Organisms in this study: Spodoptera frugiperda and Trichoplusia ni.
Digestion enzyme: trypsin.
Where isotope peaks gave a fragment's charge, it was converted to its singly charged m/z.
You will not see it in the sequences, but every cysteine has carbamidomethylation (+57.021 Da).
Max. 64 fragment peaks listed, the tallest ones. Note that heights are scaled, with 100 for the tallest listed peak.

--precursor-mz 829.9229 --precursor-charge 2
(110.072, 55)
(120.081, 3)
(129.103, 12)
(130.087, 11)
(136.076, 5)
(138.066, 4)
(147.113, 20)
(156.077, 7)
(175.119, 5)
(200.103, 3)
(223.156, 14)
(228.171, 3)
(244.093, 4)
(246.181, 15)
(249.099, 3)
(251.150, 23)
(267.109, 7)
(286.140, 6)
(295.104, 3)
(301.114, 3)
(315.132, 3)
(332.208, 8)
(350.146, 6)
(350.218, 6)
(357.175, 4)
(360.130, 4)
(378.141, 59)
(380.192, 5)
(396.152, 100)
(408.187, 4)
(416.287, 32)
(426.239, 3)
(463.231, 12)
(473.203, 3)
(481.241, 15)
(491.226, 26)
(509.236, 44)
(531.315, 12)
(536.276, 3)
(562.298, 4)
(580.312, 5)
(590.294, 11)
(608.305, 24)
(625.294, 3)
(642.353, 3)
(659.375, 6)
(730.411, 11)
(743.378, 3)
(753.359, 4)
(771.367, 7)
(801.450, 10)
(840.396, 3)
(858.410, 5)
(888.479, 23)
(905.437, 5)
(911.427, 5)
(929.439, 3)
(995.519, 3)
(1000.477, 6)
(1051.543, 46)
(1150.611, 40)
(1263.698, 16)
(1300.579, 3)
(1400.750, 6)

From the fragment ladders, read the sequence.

With m/z 829.9229 and charge 2+, the precursor has a neutral mass of 1657.831 Da.

y ions, from the C-terminus, starting at water plus a proton (19.018):
y1 147.113: +128.095 = K
y2 246.181: +99.068 = V
y4 416.287: +170.106 = a gap that fits A + V, or G + L/I (order open)
y5 531.315: +115.028 = D
y6 659.375: +128.060 = Q
y7 730.411: +71.036 = A
y8 801.450: +71.039 = A
y9 888.479: +87.029 = S
y10 1051.543: +163.064 = Y
y11 1150.611: +99.068 = V
y12 1263.698: +113.087 = L/I
y13 1400.750: +137.052 = H
From the final y ion to the whole peptide (MH+): 258.09 = maybe E + E

For the b series, read from the N-terminus and start from a proton (1.007):
b? 396.152: +395.145 = a gap, left open
b? 509.236: +113.084 = L/I
b? 608.305: +99.069 = V
b? 771.367: +163.062 = Y
b? 929.439: +158.072 = a gap that fits A + S, or G + T (order open)
b? 1000.477: +71.038 = A
b? 1300.579: +300.102 = a gap, left open
MH+ - H2O - last b ion: 340.25 = a gap, left open

Between the cleavages of b 1300.579 and y 416.287, by the precursor mass: 57.02 = G
Between the cleavages of b 1300.579 and y 246.181, by the precursor mass: 113.09 = L/I

Sequence with mass gaps: [258.09 Da]HLVYSAAQDGLVK. I and L are not distinguished.

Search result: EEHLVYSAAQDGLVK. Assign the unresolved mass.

258.09 = EE (calculated 258.085)
The whole peptide comes to 1657.831 Da, against 1657.831 measured.

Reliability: 99%
Assignments: 396.152 b3, 378.141 b3-H2O, 110.072 imm. H, 1051.543 y10, 509.236 b4, 1150.611 y11, 416.287 y4, 491.226 b4-H2O, 608.305 b5, 251.150 int HL, 888.479 y9, 147.113 y1, 1263.698 y12, 246.181 y2, 481.241 a4, 223.156 int HL-CO, 129.103 y1-H2O, 531.315 y5, 590.294 b5-H2O, 730.411 y7, 130.087 y1-NH3, 801.450 y8, 267.109 int EH, 771.367 b6, 350.218 int HLV, 1000.477 b9, 286.140 int DGL, 1400.750 y13, 659.375 y6, 580.312 a5, 911.427 b8-H2O, 380.192 int EHL, 136.076 imm. Y, 244.093 int QD, 753.359 b6-H2O, 743.378 a6, 200.103 int AQ, 249.099 int EH-H2O, 642.353 y6-NH3, 840.396 b7-H2O, 315.132 int AQD, 1300.579 b12, 929.439 b8, 301.114 int QDG, 228.171 y2-H2O